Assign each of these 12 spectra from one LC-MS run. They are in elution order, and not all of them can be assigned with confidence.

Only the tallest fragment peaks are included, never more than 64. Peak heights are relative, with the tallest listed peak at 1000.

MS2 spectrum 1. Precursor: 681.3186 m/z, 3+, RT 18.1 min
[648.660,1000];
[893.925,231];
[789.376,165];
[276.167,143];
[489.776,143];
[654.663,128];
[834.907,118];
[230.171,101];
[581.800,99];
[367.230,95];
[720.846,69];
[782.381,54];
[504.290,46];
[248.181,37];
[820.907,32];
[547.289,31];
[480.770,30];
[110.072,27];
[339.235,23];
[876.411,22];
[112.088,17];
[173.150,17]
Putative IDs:
1. (tmt)-HHYDS(ph)DEK(tmt)SETR, probability 75%
2. (tmt)-HHYDSDEK(tmt)S(ph)ETR, probability 20%
Same sequence; the site is what is uncertain.
Species: Homo sapiens
Interpreted peaks for the first candidate: [(276.167, "y2"), (489.776, "y6++"), (547.289, "y7++"), (367.230, "b1"), (504.290, "b2"), (782.381, "b4"), (480.770, "y6-H2O++"), (581.800, "y8-H3PO4++"), (720.846, "y10-H3PO4++"), (789.376, "y11-H3PO4++"), (834.907, "b10-H3PO4++"), (339.235, "a1"), (648.660, "p-H3PO4+++"), (110.072, "Imm-H"), (112.088, "Imm-R-NH3"), (230.171, "cleaved tag")]

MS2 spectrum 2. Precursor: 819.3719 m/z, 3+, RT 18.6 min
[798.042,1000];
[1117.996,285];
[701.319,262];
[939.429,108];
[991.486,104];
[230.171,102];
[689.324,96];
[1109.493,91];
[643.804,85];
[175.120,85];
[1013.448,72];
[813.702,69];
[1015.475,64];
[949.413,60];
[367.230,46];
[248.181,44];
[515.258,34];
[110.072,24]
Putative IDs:
1. (tmt)-HQHMHDRDDLYAEQM(ox)ER, probability 90%
Mods: a TMT 6/10/11-plex tag on the N-terminus and oxidation on M15
Precursor mass error: -0.9 ppm
Intensity explained: 75%
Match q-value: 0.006
Species: Homo sapiens
Interpreted peaks: [(175.120, "y1"), (367.230, "b1"), (1015.475, "b6"), (643.804, "b8++"), (701.319, "b9++"), (939.429, "b13++"), (515.258, "y4-CH4SO"), (991.486, "y8-CH4SO"), (798.042, "p-CH4SO+++"), (813.702, "p-NH3+++"), (110.072, "Imm-H"), (230.171, "cleaved tag")]

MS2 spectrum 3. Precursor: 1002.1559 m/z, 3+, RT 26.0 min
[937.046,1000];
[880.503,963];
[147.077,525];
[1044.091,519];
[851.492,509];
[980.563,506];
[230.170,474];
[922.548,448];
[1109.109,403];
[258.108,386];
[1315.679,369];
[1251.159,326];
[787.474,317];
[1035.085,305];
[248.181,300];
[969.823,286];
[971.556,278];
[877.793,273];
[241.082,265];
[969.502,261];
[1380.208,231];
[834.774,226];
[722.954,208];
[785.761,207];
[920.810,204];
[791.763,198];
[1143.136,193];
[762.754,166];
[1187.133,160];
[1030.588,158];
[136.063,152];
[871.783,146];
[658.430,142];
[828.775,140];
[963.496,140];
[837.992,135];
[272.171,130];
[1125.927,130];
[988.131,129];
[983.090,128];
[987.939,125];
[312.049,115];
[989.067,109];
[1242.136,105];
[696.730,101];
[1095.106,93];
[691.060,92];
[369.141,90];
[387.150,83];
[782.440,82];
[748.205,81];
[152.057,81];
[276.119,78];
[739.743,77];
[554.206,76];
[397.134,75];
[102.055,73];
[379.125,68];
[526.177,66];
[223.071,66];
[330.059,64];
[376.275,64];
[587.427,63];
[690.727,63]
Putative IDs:
1. (tmt)-K(tmt)LEK(tmt)EEEEGISQESS(ph)EEEQ, probability 50%
2. (tmt)-K(tmt)LEK(tmt)EEEEGISQES(ph)SEEEQ, probability 45%
Same sequence; the site is what is uncertain.
Species: Homo sapiens
Interpreted peaks for the first candidate: [(147.077, "y1"), (276.119, "y2"), (587.427, "b1"), (658.430, "b5++"), (722.954, "b6++"), (787.474, "b7++"), (880.503, "b9++"), (937.046, "b10++"), (980.563, "b11++"), (1109.109, "b13++"), (258.108, "y2-H2O"), (387.150, "y3-H2O"), (971.556, "b11-H2O++"), (1187.133, "b15-H3PO4++"), (969.502, "p-H3PO4+++"), (102.055, "Imm-E"), (230.170, "cleaved tag")]

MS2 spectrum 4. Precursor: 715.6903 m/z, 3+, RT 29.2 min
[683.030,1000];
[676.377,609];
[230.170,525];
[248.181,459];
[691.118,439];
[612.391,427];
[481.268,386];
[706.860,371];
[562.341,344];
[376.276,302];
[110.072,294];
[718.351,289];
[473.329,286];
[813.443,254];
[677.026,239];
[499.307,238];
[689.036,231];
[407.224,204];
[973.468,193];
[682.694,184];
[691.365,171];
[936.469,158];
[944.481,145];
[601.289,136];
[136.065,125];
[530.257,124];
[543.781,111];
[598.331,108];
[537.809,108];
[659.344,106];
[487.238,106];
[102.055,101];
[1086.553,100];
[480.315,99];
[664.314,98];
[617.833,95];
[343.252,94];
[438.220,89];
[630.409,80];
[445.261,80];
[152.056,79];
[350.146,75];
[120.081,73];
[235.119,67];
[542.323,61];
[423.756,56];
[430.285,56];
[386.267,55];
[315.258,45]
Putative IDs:
1. (tmt)-ISS(ph)IPHDLC(cam)HNGEK(tmt), probability 95%
Mods: a TMT 6/10/11-plex tag on the N-terminus, phosphorylation on S3, carbamidomethylation on C9 and a TMT 6/10/11-plex tag on K14
Precursor mass error: -0.0 ppm
Intensity explained: 64%
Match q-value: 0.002
Species: Homo sapiens
Interpreted peaks: [(376.276, "y1"), (562.341, "y3"), (676.377, "y4"), (813.443, "y5"), (407.224, "y5++"), (973.468, "y6"), (487.238, "y6++"), (1086.553, "y7"), (543.781, "y7++"), (601.289, "y8++"), (718.351, "y10++"), (343.252, "b1"), (430.285, "b2"), (944.481, "b6"), (530.257, "b7++"), (499.307, "b3-H3PO4"), (612.391, "b4-H3PO4"), (423.756, "b6-H3PO4++"), (481.268, "b7-H3PO4++"), (537.809, "b8-H3PO4++"), (617.833, "b9-H3PO4++"), (315.258, "a1"), (683.030, "p-H3PO4+++"), (235.119, "int PH"), (350.146, "int PHD"), (102.055, "Imm-E"), (110.072, "Imm-H"), (230.170, "cleaved tag")]

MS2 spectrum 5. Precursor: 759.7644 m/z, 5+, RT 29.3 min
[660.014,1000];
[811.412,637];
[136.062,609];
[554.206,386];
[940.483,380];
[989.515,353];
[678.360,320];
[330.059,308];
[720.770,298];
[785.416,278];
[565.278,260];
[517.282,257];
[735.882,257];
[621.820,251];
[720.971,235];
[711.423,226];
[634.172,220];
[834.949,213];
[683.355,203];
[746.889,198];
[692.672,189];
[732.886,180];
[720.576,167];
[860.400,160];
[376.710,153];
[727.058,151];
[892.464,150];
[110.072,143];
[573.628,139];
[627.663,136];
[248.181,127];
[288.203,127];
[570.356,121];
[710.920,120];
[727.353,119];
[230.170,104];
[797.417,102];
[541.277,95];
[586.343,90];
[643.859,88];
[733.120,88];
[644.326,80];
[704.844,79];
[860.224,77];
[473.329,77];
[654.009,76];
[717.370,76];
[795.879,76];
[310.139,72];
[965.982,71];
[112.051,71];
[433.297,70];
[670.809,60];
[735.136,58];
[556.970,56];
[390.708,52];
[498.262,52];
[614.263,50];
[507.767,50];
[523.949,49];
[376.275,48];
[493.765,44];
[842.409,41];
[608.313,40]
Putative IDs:
1. (tmt)-TGEPS(ph)PPHDILHEPPDVVS(ph)DDEK(tmt)DHGK(tmt), probability 99%
Mods: a TMT 6/10/11-plex tag on the N-terminus, phosphorylation on S5, phosphorylation on S19, a TMT 6/10/11-plex tag on K23 and a TMT 6/10/11-plex tag on K27
Precursor mass error: +0.3 ppm
Intensity explained: 44%
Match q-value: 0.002
Species: Homo sapiens
Interpreted peaks: [(376.275, "y1"), (433.297, "y2"), (570.356, "y3"), (586.343, "y6++"), (643.859, "y7++"), (692.672, "y14+++"), (517.282, "b3"), (614.263, "b9++"), (670.809, "b10++"), (727.353, "b11++"), (795.879, "b12++"), (860.400, "b13++"), (735.882, "y9-H3PO4++"), (785.416, "y10-H3PO4++"), (834.949, "y11-H3PO4++"), (892.464, "y12-H3PO4++"), (989.515, "y14-H3PO4++"), (683.355, "b5-H3PO4"), (507.767, "b8-H3PO4++"), (565.278, "b9-H3PO4++"), (621.820, "b10-H3PO4++"), (678.360, "b11-H3PO4++"), (746.889, "b12-H3PO4++"), (811.412, "b13-H3PO4++"), (965.982, "b16-H3PO4++"), (310.139, "int PPD"), (110.072, "Imm-H"), (230.170, "cleaved tag")]

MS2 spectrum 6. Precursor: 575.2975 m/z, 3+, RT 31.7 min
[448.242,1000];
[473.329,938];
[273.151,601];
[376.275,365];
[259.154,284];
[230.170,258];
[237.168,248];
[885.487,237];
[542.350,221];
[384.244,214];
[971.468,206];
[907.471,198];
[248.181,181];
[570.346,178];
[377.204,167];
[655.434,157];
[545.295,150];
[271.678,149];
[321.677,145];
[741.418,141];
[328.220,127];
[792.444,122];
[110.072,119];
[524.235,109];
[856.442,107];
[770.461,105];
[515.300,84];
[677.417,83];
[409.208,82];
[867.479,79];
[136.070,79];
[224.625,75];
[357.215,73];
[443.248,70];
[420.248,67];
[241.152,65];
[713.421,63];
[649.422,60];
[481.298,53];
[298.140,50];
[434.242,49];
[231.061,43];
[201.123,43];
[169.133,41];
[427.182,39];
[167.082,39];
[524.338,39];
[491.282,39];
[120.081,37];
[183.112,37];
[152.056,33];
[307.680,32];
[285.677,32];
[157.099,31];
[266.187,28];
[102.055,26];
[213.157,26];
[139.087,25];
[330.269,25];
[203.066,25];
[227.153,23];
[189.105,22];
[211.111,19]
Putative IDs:
1. (tmt)-M(ox)APPVDDLS(ph)PK(tmt), probability 99%
Mods: a TMT 6/10/11-plex tag on the N-terminus, oxidation on M1, phosphorylation on S9 and a TMT 6/10/11-plex tag on K11
Precursor mass error: +2.2 ppm
Intensity explained: 68%
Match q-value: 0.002
Species: Homo sapiens
Interpreted peaks: [(376.275, "y1"), (473.329, "y2"), (237.168, "y2++"), (377.204, "b1"), (448.242, "b2"), (545.295, "b3"), (741.418, "b5"), (856.442, "b6"), (971.468, "b7"), (542.350, "y3-H3PO4"), (271.678, "y3-H3PO4++"), (655.434, "y4-H3PO4"), (328.220, "y4-H3PO4++"), (770.461, "y5-H3PO4"), (885.487, "y6-H3PO4"), (443.248, "y6-H3PO4++"), (384.244, "b2-CH4SO"), (481.298, "b3-CH4SO"), (677.417, "b5-CH4SO"), (792.444, "b6-CH4SO"), (907.471, "b7-CH4SO"), (420.248, "a2"), (713.421, "a5"), (203.066, "int DD-CO"), (231.061, "int DD"), (409.208, "int PPVD"), (427.182, "int PVDD"), (524.235, "int PPVDD"), (230.170, "cleaved tag")]

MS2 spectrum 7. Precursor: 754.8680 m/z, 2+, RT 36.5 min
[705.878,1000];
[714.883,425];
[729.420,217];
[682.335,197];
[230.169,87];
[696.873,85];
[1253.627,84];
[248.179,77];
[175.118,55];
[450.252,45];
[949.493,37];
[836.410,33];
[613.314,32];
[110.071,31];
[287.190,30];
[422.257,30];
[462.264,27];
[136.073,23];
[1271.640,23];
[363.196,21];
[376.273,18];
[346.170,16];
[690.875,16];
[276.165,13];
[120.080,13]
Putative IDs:
1. (tmt)-GYYS(ph)PGIVSTR, probability 99%
Mods: a TMT 6/10/11-plex tag on the N-terminus and phosphorylation on S4
Precursor mass error: -4.0 ppm
Intensity explained: 71%
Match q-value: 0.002
Species: Homo sapiens
Interpreted peaks: [(175.118, "y1"), (276.165, "y2"), (363.196, "y3"), (462.264, "y4"), (729.420, "y7"), (287.190, "b1"), (450.252, "b2"), (613.314, "b3"), (346.170, "y3-NH3"), (682.335, "b4-H3PO4"), (836.410, "b6-H3PO4"), (949.493, "b7-H3PO4"), (422.257, "a2"), (705.878, "p-H3PO4++"), (136.073, "Imm-Y"), (230.169, "cleaved tag")]

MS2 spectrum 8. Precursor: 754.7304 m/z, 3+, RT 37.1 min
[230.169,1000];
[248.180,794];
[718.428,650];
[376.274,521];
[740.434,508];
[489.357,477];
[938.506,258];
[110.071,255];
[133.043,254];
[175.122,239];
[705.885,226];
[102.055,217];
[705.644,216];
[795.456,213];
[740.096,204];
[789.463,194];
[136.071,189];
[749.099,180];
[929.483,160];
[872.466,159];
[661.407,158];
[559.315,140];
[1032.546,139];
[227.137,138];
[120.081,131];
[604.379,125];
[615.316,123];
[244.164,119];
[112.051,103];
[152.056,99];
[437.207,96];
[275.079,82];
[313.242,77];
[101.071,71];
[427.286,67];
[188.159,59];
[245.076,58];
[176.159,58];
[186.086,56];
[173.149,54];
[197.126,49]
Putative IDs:
1. (ac)-ALC(cam)NGDSK(tmt)LENAGGDLK(tmt), probability 99%
Mods: acetylation on the N-terminus, carbamidomethylation on C3, a TMT 6/10/11-plex tag on K8 and a TMT 6/10/11-plex tag on K17
Precursor mass error: -1.5 ppm
Intensity explained: 51%
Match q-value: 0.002
Species: Homo sapiens
Interpreted peaks: [(376.274, "y1"), (489.357, "y2"), (604.379, "y3"), (661.407, "y4"), (718.428, "y5"), (789.463, "y6"), (1032.546, "y8"), (795.456, "y11++"), (938.506, "y14++"), (227.137, "b2"), (872.466, "y13-H2O++"), (186.086, "int AGG"), (102.055, "Imm-E"), (133.043, "Imm-C(cam)"), (230.169, "cleaved tag")]

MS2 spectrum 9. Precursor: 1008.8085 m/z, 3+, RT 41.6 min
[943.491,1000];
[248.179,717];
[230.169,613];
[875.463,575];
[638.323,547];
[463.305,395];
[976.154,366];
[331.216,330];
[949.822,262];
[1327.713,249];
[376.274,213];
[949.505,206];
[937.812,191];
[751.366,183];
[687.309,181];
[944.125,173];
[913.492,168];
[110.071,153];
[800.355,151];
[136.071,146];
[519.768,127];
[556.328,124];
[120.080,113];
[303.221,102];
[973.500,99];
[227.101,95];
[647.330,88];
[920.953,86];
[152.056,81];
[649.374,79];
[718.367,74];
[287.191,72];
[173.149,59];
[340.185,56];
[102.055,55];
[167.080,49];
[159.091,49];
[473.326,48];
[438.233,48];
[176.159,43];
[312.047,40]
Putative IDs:
1. (tmt)-TPQPC(cam)S(ph)RPAS(ph)PEPELLPEADSK(tmt), probability 90%
Mods: a TMT 6/10/11-plex tag on the N-terminus, carbamidomethylation on C5, phosphorylation on S6, phosphorylation on S10 and a TMT 6/10/11-plex tag on K22
Precursor mass error: -2.7 ppm
Intensity explained: 44%
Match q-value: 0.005
Species: Homo sapiens
Interpreted peaks: [(376.274, "y1"), (463.305, "y2"), (649.374, "y4"), (875.463, "y6"), (438.233, "y6++"), (1327.713, "y10"), (331.216, "b1"), (556.328, "b3"), (519.768, "b7-H3PO4++"), (687.309, "b10-H3PO4++"), (800.355, "b12-H3PO4++"), (303.221, "a1"), (976.154, "p-H3PO4+++"), (340.185, "int PEL"), (102.055, "Imm-E"), (230.169, "cleaved tag")]

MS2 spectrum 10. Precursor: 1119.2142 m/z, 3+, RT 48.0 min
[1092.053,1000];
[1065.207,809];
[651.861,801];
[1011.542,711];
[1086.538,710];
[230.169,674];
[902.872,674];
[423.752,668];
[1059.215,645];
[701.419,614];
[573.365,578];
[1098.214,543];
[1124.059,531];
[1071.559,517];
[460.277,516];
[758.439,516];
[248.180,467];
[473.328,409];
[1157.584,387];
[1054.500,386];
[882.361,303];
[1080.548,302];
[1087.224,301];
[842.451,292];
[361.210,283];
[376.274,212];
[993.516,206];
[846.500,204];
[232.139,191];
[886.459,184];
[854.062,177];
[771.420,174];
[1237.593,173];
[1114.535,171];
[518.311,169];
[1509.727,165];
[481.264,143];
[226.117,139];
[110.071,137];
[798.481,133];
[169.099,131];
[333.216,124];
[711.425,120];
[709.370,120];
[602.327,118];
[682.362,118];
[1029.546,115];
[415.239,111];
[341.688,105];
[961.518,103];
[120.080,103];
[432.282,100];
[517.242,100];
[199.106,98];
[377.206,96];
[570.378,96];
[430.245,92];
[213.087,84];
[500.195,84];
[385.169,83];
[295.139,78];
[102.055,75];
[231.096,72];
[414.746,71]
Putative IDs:
1. (tmt)-MVIQGPSS(ph)PQGEAM(ox)VTDVLEDQK(tmt)EGR, probability 75%
2. (tmt)-MVIQGPS(ph)SPQGEAM(ox)VTDVLEDQK(tmt)EGR, probability 15%
Same sequence; the site is what is uncertain.
Species: Homo sapiens
Interpreted peaks for the first candidate: [(232.139, "y2"), (846.500, "y5"), (423.752, "y5++"), (961.518, "y6"), (481.264, "y6++"), (602.327, "y8++"), (651.861, "y9++"), (709.370, "y10++"), (1124.059, "y18++"), (361.210, "b1"), (460.277, "b2"), (573.365, "b3"), (701.419, "b4"), (758.439, "b5"), (414.746, "y5-H2O++"), (415.239, "y5-NH3++"), (1092.053, "y18-CH4SO++"), (1011.542, "b8-H3PO4"), (333.216, "a1"), (432.282, "a2"), (102.055, "Imm-E"), (230.169, "cleaved tag")]

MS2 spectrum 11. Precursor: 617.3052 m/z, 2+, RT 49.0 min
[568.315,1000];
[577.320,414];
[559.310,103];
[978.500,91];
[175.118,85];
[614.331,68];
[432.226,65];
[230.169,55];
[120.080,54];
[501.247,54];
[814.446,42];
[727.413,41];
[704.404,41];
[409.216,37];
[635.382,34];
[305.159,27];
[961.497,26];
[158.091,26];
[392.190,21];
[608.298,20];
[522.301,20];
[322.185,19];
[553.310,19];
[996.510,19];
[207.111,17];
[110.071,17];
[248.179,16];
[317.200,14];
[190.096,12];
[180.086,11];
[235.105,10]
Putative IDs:
1. (tmt)-SDS(ph)LLSFR, probability 99%
Mods: a TMT 6/10/11-plex tag on the N-terminus and phosphorylation on S3
Precursor mass error: -3.8 ppm
Intensity explained: 71%
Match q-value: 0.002
Species: Homo sapiens
Interpreted peaks: [(175.118, "y1"), (322.185, "y2"), (409.216, "y3"), (522.301, "y4"), (635.382, "y5"), (317.200, "b1"), (432.226, "b2"), (158.091, "y1-NH3"), (305.159, "y2-NH3"), (392.190, "y3-NH3"), (704.404, "y6-H3PO4"), (501.247, "b3-H3PO4"), (614.331, "b4-H3PO4"), (727.413, "b5-H3PO4"), (814.446, "b6-H3PO4"), (568.315, "p-H3PO4++"), (608.298, "p-H2O++"), (207.111, "int SF-CO"), (235.105, "int SF"), (120.080, "Imm-F"), (230.169, "cleaved tag")]

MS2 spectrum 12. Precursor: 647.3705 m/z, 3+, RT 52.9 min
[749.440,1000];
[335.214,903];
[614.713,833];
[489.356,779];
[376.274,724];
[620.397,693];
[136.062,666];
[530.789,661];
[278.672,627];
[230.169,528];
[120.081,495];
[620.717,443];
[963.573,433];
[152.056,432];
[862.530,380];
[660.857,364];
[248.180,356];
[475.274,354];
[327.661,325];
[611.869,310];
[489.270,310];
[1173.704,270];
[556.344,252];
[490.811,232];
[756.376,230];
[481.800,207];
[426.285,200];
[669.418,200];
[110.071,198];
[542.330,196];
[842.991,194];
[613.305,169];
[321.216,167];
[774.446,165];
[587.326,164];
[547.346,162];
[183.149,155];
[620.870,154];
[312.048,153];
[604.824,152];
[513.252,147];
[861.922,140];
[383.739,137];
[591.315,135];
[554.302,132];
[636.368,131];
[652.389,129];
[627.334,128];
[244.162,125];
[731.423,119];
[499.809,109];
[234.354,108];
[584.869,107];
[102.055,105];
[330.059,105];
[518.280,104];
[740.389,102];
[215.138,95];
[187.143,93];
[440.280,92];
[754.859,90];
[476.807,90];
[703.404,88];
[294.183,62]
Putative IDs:
1. (tmt)-TRS(ph)LPITIEMLK(tmt), probability 95%
Mods: a TMT 6/10/11-plex tag on the N-terminus, phosphorylation on S3 and a TMT 6/10/11-plex tag on K12
Precursor mass error: -4.5 ppm
Intensity explained: 61%
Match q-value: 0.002
Species: Homo sapiens
Interpreted peaks: [(376.274, "y1"), (489.356, "y2"), (620.397, "y3"), (749.440, "y4"), (862.530, "y5"), (963.573, "y6"), (1173.704, "y8"), (244.162, "b2++"), (327.661, "b3++"), (489.270, "b6++"), (660.857, "b9++"), (731.423, "y4-H2O"), (556.344, "b3-H3PO4"), (278.672, "b3-H3PO4++"), (669.418, "b4-H3PO4"), (335.214, "b4-H3PO4++"), (383.739, "b5-H3PO4++"), (440.280, "b6-H3PO4++"), (490.811, "b7-H3PO4++"), (530.789, "b7-H2O++"), (547.346, "b8-H3PO4++"), (587.326, "b8-H2O++"), (611.869, "b9-H3PO4++"), (614.713, "p-H3PO4+++"), (187.143, "int IT-CO"), (215.138, "int IT"), (102.055, "Imm-E"), (230.169, "cleaved tag")]

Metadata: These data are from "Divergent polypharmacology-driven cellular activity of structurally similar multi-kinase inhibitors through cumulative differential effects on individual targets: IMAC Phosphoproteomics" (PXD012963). Sample source (organism): Homo sapiens. Sample details: strain: NCI-H1155; material: cells; health: lung cancer cell line; dose: 1 µM; time: 3 h; extract: IMAC phosphopeptide enrichment; tmt channels: DMSO vehicle, foretinib, cabozantinib (duplicates each). The digesting enzyme was trypsin. For these measurements the instrument was Q Exactive.